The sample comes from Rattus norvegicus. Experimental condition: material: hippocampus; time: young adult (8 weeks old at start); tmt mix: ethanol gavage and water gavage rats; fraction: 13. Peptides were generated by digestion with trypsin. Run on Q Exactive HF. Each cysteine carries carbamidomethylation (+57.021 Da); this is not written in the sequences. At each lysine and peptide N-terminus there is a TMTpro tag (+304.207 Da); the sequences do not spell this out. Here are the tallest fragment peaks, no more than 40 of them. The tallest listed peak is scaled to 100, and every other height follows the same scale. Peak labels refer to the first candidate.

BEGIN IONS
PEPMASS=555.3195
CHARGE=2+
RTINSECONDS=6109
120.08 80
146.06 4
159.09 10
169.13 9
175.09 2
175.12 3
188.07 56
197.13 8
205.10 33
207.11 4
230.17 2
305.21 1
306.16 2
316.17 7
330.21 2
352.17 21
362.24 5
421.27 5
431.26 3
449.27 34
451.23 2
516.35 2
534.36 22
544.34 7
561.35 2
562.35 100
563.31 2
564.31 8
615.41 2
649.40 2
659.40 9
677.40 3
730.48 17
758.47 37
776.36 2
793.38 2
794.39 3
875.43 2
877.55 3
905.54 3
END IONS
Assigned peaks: 120.08 imm(F); 159.09 imm(W); 169.13 internal PV-CO; 197.13 internal PV; 205.10 y1; 305.21 intact tag; 352.17 y2; 362.24 b1; 421.27 a2; 431.26 b2-H2O; 449.27 b2; 451.23 y3; 534.36 a3; 544.34 b3-H2O; 562.35 b3; 659.40 b4; 730.48 a5; 758.47 b5; 877.55 a6; 905.54 b6
Best candidate: GSIPVFW
Posterior probability: 0.99
Modifications: only the fixed ones | Molecular formula: C49[13C]7H81N9[15N]2O12 | Share of listed intensity explained: 79% | Cleavages seen: 6 of 6 | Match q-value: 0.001 | Protein's organism: Rattus norvegicus | Precursor neutral mass: 1108.624 Da